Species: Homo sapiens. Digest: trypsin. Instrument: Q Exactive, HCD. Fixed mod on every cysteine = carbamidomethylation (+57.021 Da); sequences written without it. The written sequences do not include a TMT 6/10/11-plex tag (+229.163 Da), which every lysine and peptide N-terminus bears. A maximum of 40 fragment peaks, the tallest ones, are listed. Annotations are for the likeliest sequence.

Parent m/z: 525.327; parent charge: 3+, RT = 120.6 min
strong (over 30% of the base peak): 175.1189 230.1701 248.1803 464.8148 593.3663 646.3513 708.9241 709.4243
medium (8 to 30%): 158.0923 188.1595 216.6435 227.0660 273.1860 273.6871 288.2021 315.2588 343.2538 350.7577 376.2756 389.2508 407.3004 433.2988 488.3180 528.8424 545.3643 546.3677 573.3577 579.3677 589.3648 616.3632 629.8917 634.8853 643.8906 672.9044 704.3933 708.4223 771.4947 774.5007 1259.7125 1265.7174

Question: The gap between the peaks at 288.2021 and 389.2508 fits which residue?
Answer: Observed 101.0487, residue mass 101.0477, matched to threonine (T).

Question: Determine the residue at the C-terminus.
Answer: Arginine, R.

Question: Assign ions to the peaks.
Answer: 175.12 is y1+ +R | 288.20 is y2+ +L | 389.25 is y3+ +T | 646.35 is y5+ +QE | 616.36 is y8++ +KLD | 343.25 is b1+ +I | 350.76 is b2++ +K | 407.30 is b3++ +L | 464.81 is b4++ +D | 528.84 is b5++ +Q | 593.37 is b6++ +E | 643.89 is b7++ +T | 158.09 is y1-NH3+ | 634.89 is b7-H2O++ | 315.26 is a1+ | 230.17 is whole tag

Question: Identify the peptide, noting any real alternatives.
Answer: IKLDQETLR, 0.99

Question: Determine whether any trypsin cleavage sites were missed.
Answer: The missed-cleavage count is 1, with no cut after K2.

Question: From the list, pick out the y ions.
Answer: y1, y2, y3, y5 and y8.